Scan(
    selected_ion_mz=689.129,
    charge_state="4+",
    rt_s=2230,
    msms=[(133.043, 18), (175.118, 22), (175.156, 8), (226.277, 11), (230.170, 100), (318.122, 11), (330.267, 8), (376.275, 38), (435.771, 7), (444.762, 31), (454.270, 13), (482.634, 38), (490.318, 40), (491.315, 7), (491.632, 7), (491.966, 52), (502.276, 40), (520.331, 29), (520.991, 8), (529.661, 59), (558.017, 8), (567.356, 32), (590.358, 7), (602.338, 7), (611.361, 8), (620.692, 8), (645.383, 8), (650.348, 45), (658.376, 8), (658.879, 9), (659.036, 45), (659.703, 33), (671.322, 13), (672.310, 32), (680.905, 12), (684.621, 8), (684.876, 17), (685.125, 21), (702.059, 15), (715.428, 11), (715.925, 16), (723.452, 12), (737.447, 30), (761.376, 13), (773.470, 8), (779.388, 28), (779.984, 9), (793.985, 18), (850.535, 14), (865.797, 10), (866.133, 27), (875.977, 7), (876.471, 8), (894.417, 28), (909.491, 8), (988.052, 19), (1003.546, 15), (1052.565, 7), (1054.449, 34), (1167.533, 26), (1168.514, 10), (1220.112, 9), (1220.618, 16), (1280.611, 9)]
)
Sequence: [TMT6plex]-K[TMT6plex]GEDDK[TMT6plex]LILC[Carbamidomethyl]DEC[Carbamidomethyl]NK[TMT6plex]
Est. probability: 99%
Intensity explained: 65%
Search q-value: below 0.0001
Protein match: Tyrosine-protein kinase BAZ1B (BAZ1B, Q9UIG0)
Observed mass: 2752.487 Da
Order not shown by the fragments: K1-D4
Fragment assignments:
133.043 → Imm-C(cam)
230.170 → whole tag
376.275 → y1
444.762 → b4^2+
454.270 → b6^3+
490.318 → y2
491.966 → b7^3+
502.276 → b5^2+
529.661 → b8^3+
567.356 → b9^3+
650.348 → y3
659.036 → b11^3+
680.905 → b6^2+
684.621 → prec-H2O^4+
684.876 → prec-NH3^4+
685.125 → prec-NH3^4+ 13C
702.059 → b12^3+
737.447 → b7^2+
761.376 → y4-H2O
779.388 → y4
793.985 → b8^2+
850.535 → b9^2+
875.977 → y10^2+
894.417 → y5
988.052 → b11^2+
1003.546 → b5
1054.449 → y6
1167.533 → y7
1280.611 → y8

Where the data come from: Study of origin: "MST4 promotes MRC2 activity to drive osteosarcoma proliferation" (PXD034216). In terms of species, the sample is from Homo sapiens. Sample conditions: strain: SaOS-2; material: osteosarcoma cells; tmt mix: MST4 overexpression and empty vector control, three replicates each. Proteolysis: trypsin. Recorded with HCD fragmentation (instrument: Orbitrap Fusion).